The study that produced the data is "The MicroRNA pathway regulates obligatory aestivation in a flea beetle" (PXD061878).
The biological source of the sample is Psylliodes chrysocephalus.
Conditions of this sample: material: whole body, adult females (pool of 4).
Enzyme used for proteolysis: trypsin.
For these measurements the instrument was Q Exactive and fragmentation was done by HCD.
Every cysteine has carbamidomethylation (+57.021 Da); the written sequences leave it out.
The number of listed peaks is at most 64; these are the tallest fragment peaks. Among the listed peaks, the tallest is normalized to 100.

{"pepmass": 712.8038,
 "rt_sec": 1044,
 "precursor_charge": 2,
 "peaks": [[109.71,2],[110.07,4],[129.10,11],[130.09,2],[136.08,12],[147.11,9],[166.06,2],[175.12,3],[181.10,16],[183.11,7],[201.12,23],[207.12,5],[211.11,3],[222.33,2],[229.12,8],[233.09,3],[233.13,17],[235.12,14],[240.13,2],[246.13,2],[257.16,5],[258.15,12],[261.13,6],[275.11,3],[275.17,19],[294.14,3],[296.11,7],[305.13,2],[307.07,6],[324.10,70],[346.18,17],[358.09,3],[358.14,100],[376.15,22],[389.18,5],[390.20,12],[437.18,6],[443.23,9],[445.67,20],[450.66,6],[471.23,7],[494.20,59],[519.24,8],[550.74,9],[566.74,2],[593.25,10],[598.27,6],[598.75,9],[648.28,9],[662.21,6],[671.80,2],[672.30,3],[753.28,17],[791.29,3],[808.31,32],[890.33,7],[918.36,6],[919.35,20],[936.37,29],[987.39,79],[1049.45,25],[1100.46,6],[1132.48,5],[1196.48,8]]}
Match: EVM[Oxidation]IQCEEDQK
Conf.: confident, 99%
Mods: oxidation on M3 | Chemical formula: C56H93N15O24S2 | Theoretical neutral mass: 1423.5959 Da | Precursor mass error: -2.0 ppm | Protein: Paramyosin (PSYICH_LOCUS13448, A0A9P0GES1) | Residues: 778-788 | Residues the ladder does not order: E1-V2
Interpreted peaks: 358.14: b3-H2O, 808.31: y6, 936.37: y7, 1049.45: y8, 201.12: a2, 376.15: b3, 919.35: y7-NH3, 275.17: y2, 233.13: int M[Oxidation]I-CO, 390.20: y3, 258.15: y2-NH3, 129.10: y1-H2O, 648.28: y5, 598.75: y9++, 147.11: y1, 519.24: y4, 229.12: b2, 1196.48: y9, 471.23: b4-H2O, 918.36: y7-H2O, 261.13: int M[Oxidation]I, 257.16: y2-H2O, 389.18: int M[Oxidation]IQ, 791.29: y6-NH3, 211.11: b2-H2O, 130.09: y1-NH3
Probable co-eluting peptide: YCIPHCSGGCGR, charge 2, m/z 712.28; its peaks: 175.12: y1, 324.10: b2, 437.18: b3, 593.25: y6, 753.28: y7, 890.33: y8, 987.39: y9, 1100.46: y10